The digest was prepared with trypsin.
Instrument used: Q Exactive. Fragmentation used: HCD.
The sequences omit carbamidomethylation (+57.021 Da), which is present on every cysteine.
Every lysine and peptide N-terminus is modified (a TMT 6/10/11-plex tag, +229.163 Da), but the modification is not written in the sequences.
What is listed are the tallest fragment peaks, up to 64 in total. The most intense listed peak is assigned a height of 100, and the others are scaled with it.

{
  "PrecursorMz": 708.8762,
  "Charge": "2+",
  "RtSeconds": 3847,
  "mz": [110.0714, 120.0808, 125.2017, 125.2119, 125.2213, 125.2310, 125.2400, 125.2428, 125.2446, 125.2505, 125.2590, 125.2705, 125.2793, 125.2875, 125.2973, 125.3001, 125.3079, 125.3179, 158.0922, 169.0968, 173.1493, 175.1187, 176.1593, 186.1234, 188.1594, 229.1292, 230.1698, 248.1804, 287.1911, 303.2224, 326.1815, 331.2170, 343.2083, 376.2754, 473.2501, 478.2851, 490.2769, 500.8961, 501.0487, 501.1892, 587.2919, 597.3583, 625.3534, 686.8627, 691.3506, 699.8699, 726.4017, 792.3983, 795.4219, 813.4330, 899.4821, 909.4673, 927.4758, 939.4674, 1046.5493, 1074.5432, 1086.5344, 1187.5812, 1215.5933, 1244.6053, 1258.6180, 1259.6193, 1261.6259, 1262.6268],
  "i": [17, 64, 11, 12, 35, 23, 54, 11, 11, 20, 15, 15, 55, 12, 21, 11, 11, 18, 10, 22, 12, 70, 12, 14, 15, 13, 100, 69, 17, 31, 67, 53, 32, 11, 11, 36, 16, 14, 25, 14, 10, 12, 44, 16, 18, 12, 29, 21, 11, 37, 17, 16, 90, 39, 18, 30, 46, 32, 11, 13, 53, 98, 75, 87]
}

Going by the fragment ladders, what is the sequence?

With a charge of 2+, the precursor at m/z 708.8762 amounts to 1415.738 Da as a neutral molecule.

y series, read from the C-terminus, starting from water plus a proton (19.018):
y1 175.1187: +156.1009 = R
y3 343.2083: +168.0896 = a mass that would fit A + P
y4 490.2769: +147.0686 = F
y6 691.3506: +201.0737 = a mass that would fit N + S
y7 792.3983: +101.0477 = T
y8 939.4674: +147.0691 = F
y9 1086.5344: +147.0670 = F
From the last y ion up to MH+: 330.21 = T with the terminal +229.16

Here is the b series, read from the N-terminus and starting from a proton (1.007):
b1 331.2170: +330.2097 = T with the terminal +229.16
b2 478.2851: +147.0681 = F
b3 625.3534: +147.0683 = F
b4 726.4017: +101.0483 = T
b5 813.4330: +87.0313 = S
b6 927.4758: +114.0428 = N
b7 1074.5432: +147.0674 = F
MH+ minus water minus the last b ion: 324.19 = a gap, not read here

Result: TFFTSNF[gap 168.0896]R, incomplete where a mass is shown.

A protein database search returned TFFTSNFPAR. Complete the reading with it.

PA accounts for the 168.0896 gap (calc. 168.090).
The peptide's calculated mass is 1415.740 Da.

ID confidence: firm, 99%
What each peak is: 175.1187 is y1, 343.2083 is y3, 490.2769 is y4, 691.3506 is y6, 792.3983 is y7, 939.4674 is y8, 1086.5344 is y9, 331.2170 is b1, 478.2851 is b2, 625.3534 is b3, 726.4017 is b4, 813.4330 is b5, 927.4758 is b6, 1074.5432 is b7, 158.0922 is y1-NH3, 229.1292 is y2-NH3, 326.1815 is y3-NH3, 473.2501 is y4-NH3, 587.2919 is y5-NH3, 795.4219 is b5-H2O, 909.4673 is b6-H2O, 303.2224 is a1, 597.3583 is a3, 899.4821 is a6, 1046.5493 is a7, 699.8699 is precursor-H2O++, 169.0968 is internal PA, 120.0808 is imm F, 230.1698 is cleaved tag